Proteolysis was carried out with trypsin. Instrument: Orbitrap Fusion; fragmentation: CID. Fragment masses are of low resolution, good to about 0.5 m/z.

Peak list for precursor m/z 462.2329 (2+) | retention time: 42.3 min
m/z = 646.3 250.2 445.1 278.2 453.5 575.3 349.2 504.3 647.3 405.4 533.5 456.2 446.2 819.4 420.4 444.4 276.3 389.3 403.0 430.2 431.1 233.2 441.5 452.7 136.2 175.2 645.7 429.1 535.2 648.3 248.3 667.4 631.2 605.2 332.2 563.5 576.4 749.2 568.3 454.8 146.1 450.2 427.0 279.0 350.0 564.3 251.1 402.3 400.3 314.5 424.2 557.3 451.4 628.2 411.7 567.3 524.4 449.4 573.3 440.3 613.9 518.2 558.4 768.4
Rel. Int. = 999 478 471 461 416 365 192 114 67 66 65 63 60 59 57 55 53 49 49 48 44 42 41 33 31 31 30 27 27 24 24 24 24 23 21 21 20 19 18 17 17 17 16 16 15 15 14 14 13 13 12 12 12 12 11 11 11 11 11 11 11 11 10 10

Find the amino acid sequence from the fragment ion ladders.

The precursor, m/z 462.2329 with charge state 2+, has neutral mass 922.451 Da.

Stepping through the y ions from the C-terminus, beginning from water plus a proton (19.018):
y1 175.2: +156.2 = R
y2 276.3: +101.1 = T
y3 389.3: +113.0 = L/I
y4 504.3: +115.0 = D
y5 575.3: +71.0 = A
y6 646.3: +71.0 = A
Subtracting the last y ion from MH+: 277.2 = perhaps N + Y (order unknown)

From the N-terminus, the b series, with one proton (1.007) as its origin:
b2 278.2: +277.2 = perhaps N + Y (order unknown)
b3 349.2: +71.0 = A
b4 420.4: +71.2 = A
b5 535.2: +114.8 = D
The last b ion falls 370.2 short of MH+ minus water, which corresponds to a gap, not read here

These steps get as far as [277.2 Da]AADLTR, leaving the gaps open. Any L could be I.

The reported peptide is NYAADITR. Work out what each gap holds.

277.2 = NY (calculated 277.106)
Total: 922.451 Da calculated, 922.451 Da from the precursor.

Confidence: confident, 99%
Assigned peaks:
immonium Y: 136.2
y1+: 175.2
a2+: 250.2
y2+: 276.3
b2+: 278.2
b3-NH3+: 332.2
b3+: 349.2
y3+: 389.3
y7++: 405.4
b4+: 420.4
p-H2O++: 453.5
y4+: 504.3
b5+: 535.2
y5+: 575.3
y5+ isotope: 576.4
y6+: 646.3
y6+ isotope: 647.3